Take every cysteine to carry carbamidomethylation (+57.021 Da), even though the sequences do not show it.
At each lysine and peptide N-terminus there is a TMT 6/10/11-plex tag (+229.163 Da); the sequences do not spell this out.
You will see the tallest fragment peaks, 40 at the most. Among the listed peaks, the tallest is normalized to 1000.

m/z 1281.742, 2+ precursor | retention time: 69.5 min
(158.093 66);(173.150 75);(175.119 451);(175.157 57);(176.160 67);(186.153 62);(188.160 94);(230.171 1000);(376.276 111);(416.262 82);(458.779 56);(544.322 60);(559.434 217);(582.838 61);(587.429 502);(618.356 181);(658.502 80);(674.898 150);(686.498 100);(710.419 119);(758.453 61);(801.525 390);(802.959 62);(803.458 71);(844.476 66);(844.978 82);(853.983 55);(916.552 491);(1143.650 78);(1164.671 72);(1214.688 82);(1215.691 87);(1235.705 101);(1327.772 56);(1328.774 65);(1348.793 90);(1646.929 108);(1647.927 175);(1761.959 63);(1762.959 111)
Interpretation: KVDDFTALAGQTVTLQAAVR [99%]
Modified residues: only the fixed ones; Chemical formula: C108[13C]8H194N28[15N]2O34; Matched intensity: 82%; Backbone bonds with an ion: 13 of 19; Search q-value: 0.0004; Source protein: Titin (Ttn, A2ASS6); Precursor neutral mass: 2561.469 Da; Residues whose order the peaks leave open: F5-T6, G10-Q11, T12-V13, T14-L15, A17-V19
Annotation: 158.09 is y(1)-NH3, 175.12 is y(1), 230.17 is cleaved tag, 416.26 is y(4), 544.32 is y(5), 559.43 is a(1), 587.43 is b(1), 658.50 is a(2), 686.50 is b(2), 758.45 is y(7), 801.53 is b(3), 802.96 is b(11)++, 803.46 is b(11)++ isotope, 844.48 is b(12)-H2O++, 844.98 is b(12)-H2O++ isotope, 916.55 is b(4), 1143.65 is y(11), 1164.67 is b(6), 1214.69 is y(12), 1215.69 is y(12) isotope, 1235.71 is b(7), 1327.77 is y(13), 1328.77 is y(13) isotope, 1348.79 is b(8), 1646.93 is y(16), 1647.93 is y(16) isotope, 1761.96 is y(17), 1762.96 is y(17) isotope

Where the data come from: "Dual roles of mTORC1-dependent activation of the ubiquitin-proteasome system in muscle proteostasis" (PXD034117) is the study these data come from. The specimen is from Mus musculus. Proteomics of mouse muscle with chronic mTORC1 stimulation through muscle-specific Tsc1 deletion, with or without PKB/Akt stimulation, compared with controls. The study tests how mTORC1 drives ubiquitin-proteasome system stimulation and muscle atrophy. Sample details: material: skeletal muscle. The digestion used trypsin. The experiment used Q Exactive HF as its mass spectrometer.